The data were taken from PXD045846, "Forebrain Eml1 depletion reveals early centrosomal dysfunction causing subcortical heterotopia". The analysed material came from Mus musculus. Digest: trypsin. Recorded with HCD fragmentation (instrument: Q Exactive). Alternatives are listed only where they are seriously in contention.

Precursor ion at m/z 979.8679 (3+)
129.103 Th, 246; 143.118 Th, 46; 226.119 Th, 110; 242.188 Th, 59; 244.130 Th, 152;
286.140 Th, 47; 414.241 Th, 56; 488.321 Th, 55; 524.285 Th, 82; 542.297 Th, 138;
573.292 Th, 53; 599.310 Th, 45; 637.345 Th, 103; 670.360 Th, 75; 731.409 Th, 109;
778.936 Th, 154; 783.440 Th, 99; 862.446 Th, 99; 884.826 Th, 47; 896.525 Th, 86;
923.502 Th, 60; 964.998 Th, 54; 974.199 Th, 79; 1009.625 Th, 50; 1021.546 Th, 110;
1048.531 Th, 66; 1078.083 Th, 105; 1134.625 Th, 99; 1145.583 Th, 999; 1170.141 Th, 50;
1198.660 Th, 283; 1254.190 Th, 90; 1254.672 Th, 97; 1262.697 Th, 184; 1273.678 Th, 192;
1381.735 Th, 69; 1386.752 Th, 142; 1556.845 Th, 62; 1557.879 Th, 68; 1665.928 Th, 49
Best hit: GIDKQGALLLEQDGIIKPWMGGEISLR, 0.99
Modifications: none
Formula: C131H217N35O39S
Theoretical neutral mass: 2936.5794 Da
Error: +0.9 ppm
Intensity explained: 86%
Source protein: Bifunctional ligase/repressor BirA (birA, P06709)
Location: 291-317
Ion assignments:
| m/z | ion |
|---|---|
| 143.118 | a2+ |
| 242.188 | IK internal |
| 244.130 | DK internal |
| 286.140 | b3+ |
| 414.241 | b4+ |
| 488.321 | y4+ |
| 524.285 | b5-H2O+ |
| 542.297 | b5+ |
| 573.292 | y10++ |
| 599.310 | b6+ |
| 637.345 | y11++ |
| 670.360 | b7+ |
| 731.409 | y7+ |
| 778.936 | y14++ |
| 783.440 | b8+ |
| 862.446 | y8+ |
| 884.826 | y24+++ |
| 896.525 | b9+ |
| 964.998 | y17++ |
| 974.199 | precursor-NH3+++ |
| 1021.546 | y18++ |
| 1048.531 | y9+ |
| 1078.083 | y19++ |
| 1134.625 | y20++ |
| 1145.583 | y10+ |
| 1170.141 | y21++ |
| 1198.660 | y22++ |
| 1254.190 | y23-NH3++ |
| 1262.697 | y23++ |
| 1273.678 | y11+ |
| 1381.735 | b13+ |
| 1386.752 | y12+ |
| 1556.845 | y14+ |